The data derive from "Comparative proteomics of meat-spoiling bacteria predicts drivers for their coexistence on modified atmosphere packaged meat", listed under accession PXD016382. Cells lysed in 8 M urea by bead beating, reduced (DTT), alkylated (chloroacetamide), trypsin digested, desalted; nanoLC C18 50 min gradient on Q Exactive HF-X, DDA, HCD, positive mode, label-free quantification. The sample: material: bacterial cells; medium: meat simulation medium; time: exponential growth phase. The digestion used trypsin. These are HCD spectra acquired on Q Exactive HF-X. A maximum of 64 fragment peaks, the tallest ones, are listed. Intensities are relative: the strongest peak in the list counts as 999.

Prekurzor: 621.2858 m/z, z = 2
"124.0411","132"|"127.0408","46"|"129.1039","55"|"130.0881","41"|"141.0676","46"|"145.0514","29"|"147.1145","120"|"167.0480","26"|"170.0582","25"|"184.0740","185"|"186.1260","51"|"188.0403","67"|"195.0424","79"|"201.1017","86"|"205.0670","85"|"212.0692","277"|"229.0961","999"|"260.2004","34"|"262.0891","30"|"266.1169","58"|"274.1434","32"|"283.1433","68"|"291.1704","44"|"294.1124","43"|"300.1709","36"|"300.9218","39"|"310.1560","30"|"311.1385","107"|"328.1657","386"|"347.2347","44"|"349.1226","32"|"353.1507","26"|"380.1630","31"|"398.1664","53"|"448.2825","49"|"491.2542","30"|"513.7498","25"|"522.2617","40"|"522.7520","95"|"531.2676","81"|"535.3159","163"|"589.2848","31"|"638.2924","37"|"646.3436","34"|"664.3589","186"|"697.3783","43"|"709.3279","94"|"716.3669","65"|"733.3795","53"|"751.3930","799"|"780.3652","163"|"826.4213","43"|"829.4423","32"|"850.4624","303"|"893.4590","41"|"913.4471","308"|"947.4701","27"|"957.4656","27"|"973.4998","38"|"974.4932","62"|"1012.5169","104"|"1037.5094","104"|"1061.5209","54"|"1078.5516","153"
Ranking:
- GM[+15.9949]GSIAAM[+15.9949]EAGSK	90%
Calculated monoisotopic mass: 1240.5428 Da
Mass error: +11.5 ppm
Neutral mass: 1240.557 Da
Labelled peaks: y1+ +K 147.1145, y3+ +GS 291.1704, y5+ +EA 491.2542, y6+ +M[+15.9949] 638.2924, y7+ +A 709.3279, y8+ +A 780.3652, y9+ +I 893.4590, y11+ +GS 1037.5094, b2+ +GM[+15.9949] 205.0670, b3+ +G 262.0891, b4+ +S 349.1226, y1-H2O+ 129.1039, y1-NH3+ 130.0881, y3-NH3+ 274.1434, y6-NH3++ 311.1385, y8-CH4SO+ 716.3669, b2-CH4SO+ 141.0676, p-CH4SO++ 589.2848